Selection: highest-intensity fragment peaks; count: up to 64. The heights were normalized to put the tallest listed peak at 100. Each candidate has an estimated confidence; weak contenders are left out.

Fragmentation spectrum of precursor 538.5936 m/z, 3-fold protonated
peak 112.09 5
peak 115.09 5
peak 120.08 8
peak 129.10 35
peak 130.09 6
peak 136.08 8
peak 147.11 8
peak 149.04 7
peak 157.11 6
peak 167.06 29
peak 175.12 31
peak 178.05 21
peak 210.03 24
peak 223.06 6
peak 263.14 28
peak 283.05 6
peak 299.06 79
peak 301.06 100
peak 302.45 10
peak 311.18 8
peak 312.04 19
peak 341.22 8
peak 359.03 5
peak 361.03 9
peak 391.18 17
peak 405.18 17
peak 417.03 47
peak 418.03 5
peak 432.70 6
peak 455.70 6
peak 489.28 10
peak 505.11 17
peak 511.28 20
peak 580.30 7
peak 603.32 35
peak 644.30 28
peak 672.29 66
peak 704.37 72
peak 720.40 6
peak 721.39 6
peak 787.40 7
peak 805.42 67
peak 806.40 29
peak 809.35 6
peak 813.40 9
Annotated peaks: none
Peptide matches: unidentified
Neutral mass: 1612.759 Da

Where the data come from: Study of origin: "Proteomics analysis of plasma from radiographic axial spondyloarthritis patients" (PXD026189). The analysed material came from Homo sapiens. Sample conditions: material: depleted plasma; treatment: adalimumab; clinical group: axial spondyloarthritis, non-responder. Peptides were generated by digestion with trypsin. Analysis was carried out on Q Exactive HF.